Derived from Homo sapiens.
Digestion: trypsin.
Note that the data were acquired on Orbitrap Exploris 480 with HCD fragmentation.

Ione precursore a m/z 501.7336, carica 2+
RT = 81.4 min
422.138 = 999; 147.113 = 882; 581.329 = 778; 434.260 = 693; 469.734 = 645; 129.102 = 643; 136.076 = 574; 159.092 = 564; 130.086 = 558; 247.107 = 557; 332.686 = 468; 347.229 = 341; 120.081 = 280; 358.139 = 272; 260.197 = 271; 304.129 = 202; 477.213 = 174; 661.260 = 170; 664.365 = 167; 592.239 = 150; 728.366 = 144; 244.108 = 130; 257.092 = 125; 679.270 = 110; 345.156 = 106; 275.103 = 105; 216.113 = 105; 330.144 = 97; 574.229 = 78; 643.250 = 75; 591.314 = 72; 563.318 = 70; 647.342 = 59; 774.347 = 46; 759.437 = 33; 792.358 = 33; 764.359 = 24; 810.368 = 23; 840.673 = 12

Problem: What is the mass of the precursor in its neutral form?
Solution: With 1.00728 as the proton mass, (m/z − 1.00728) × 2 = 1001.453 Da.

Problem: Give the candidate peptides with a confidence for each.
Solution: [Gln->pyro-Glu]-QYM[Oxidation]FSSLK, 0.99

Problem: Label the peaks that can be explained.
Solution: F immonium 120.08; y_1-H2O 129.10; y_1-NH3 130.09; Y immonium 136.08; y_1 147.11; a_2 247.11; b_2-H2O 257.09; y_2 260.20; b_2 275.10; y_3 347.23; b_3-CH4SO 358.14; b_3 422.14; y_4 434.26; precursor-CH4SO 2+ 469.73; y_5-H2O 563.32; y_5 581.33; b_5-CH4SO 592.24; y_6-CH4SO 664.37; b_6-CH4SO 679.27; y_6 728.37; b_7-CH4SO 792.36

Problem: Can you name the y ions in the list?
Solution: y1, y2, y3, y4, y5 and y6.

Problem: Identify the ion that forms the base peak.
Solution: The m/z 422.138 peak is b_3, meaning the first 3 residues (QYM), charge 1+.